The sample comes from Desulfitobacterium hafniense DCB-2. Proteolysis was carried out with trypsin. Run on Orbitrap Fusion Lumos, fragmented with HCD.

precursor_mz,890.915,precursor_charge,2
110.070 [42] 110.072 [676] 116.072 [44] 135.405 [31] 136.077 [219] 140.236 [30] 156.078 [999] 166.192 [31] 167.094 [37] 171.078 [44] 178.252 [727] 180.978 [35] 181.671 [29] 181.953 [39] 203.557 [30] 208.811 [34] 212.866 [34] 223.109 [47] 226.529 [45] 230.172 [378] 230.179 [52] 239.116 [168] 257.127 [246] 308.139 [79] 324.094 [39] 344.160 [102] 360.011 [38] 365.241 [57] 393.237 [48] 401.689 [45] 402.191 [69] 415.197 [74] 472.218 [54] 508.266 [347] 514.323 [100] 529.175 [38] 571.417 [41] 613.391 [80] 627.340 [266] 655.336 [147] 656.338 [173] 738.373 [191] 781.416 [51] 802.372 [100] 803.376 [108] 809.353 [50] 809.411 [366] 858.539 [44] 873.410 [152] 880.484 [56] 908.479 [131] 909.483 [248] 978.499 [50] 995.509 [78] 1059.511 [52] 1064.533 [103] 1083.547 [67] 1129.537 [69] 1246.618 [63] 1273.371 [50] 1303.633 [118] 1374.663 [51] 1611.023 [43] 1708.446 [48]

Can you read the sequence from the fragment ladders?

The precursor has m/z 890.915 and charge 2+, which gives a neutral mass of 1779.815 Da.

y series, read from the C-terminus, starting from water plus a proton (19.018):
y1 156.078: +137.060 = H
y2 257.127: +101.049 = T
y3 344.160: +87.033 = S
y4 415.197: +71.037 = A
y5 472.218: +57.021 = G
y? 809.353: +337.135 = a gap that this step does not resolve
From the last y ion to the intact peptide (MH+): 971.47 = a gap that this step does not resolve

Reading the b ions from the N-terminus, with a proton (1.007) as the start:
b1 393.237: +392.230 = Y with the terminal +229.16
b2 508.266: +115.029 = D
b3 655.336: +147.070 = F
b4 802.372: +147.036 = M(+15.99)
b5 873.410: +71.038 = A
b7 1059.511: +186.101 = a gap consistent with S + V

From b 873.410, y 809.353 and the neutral mass: 99.07 = V
From b 1059.511, y 809.353 and the neutral mass: 87.03 = S
From b 1059.511, y 472.218 and the neutral mass: 250.10 = a gap consistent with S + Y

Partial sequence: [TMT6plex]-YDFM[Oxidation]AVS[250.10]GASTH.

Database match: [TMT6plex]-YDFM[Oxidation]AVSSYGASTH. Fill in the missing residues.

The gap of 250.10 is SY, calculated 250.095.
Calculated mass 1779.798 Da; observed 1779.815 Da.

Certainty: 0.99
Fragment annotation: 110.072 immonium H, 136.077 immonium Y, 156.078 y1, 230.172 intact tag, 239.116 y2-H2O, 257.127 y2, 344.160 y3, 365.241 a1, 393.237 b1, 415.197 y4, 472.218 y5, 508.266 b2, 627.340 a3, 655.336 b3, 738.373 b4-CH4SO, 802.372 b4, 809.353 y8, 809.411 b5-CH4SO, 873.410 b5, 908.479 b6-CH4SO, 995.509 b7-CH4SO, 1059.511 b7